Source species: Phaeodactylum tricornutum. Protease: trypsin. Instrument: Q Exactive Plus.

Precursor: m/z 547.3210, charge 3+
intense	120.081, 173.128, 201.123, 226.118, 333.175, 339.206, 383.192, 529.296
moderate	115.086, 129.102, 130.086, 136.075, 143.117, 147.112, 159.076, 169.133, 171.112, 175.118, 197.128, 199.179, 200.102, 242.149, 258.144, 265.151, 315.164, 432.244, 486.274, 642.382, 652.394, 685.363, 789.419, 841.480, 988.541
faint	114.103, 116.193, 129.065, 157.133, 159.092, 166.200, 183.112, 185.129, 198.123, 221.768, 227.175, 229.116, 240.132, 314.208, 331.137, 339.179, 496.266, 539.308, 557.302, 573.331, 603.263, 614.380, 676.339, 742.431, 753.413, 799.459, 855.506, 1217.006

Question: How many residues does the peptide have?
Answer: Length: 14 residues.

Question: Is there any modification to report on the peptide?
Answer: Yes, it is modified: carbamidomethylation on E13.

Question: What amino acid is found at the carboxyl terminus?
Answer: That is lysine (K).

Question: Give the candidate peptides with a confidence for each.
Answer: SLLPQIFAQLPVE(+57.02)K
Posterior probability: 90%

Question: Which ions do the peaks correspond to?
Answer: immonium F (120.081), y1-H2O (129.102), y1-NH3 (130.086), y1 (147.112), int PV-CO (169.133), a2 (173.128), b2-H2O (183.112), int PV (197.128), int PQ-CO (198.123), int LL-CO (199.179), int AQ (200.102), b2 (201.123), int PQ (226.118), int LL (227.175), int QI (242.149), y4(2+) (265.151), b3 (314.208), y2-H2O (315.164), y2 (333.175), int PVE(+57.02) (383.192), y3 (432.244), y4 (529.296), b5 (539.308), int PQIFA (557.302), y5 (642.382), b6 (652.394), int PQIFAQ (685.363), y6-NH3 (753.413), b7 (799.459), y7 (841.480), y8 (988.541)